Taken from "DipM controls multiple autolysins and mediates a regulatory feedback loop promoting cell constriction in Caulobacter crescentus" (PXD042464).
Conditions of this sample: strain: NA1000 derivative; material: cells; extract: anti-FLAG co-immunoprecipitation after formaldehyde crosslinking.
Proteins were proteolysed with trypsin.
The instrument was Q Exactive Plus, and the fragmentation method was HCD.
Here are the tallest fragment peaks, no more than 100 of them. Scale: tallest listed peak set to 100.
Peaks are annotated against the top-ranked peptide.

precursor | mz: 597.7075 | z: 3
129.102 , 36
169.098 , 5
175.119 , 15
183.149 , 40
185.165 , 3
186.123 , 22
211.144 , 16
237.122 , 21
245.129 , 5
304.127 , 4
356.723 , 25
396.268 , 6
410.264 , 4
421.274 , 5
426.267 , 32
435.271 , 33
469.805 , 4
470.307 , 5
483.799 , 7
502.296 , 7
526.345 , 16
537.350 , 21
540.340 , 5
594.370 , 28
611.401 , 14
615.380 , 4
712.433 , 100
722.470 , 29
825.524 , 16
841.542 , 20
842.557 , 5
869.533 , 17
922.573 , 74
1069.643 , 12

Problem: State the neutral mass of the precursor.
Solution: Result 1790.101 Da; calc: (m/z − 1.00728) × 3.

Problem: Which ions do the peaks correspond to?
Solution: {"y1 +R": 175.12, "y4 +EVV": 502.30, "y5 +I": 615.38, "y6 +P": 712.43, "y6++": 356.72, "y7 +L": 825.52, "y8 +P": 922.57, "y9 +F": 1069.64, "b5": 537.35, "b6 +G": 594.37, "b7 +K": 722.47, "b8 +F": 869.53, "b8++": 435.27, "b9++ +P": 483.80, "b10++ +L": 540.34, "b8-H2O++": 426.27, "a8": 841.54, "PA internal": 169.10, "PL-CO internal": 183.15, "GK internal": 186.12, "PL internal": 211.14, "FP internal": 245.13}

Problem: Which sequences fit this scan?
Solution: RVPALGKFPLPIEVVR
Assignment confidence: high, 99%

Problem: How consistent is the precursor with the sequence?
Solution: Calculated m/z 597.7050 implies an error of +4.2 ppm.

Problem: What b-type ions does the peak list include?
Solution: b5, b6, b7, b8, b9 and b10.

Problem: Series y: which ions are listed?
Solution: y1, y4, y5, y6, y7, y8 and y9.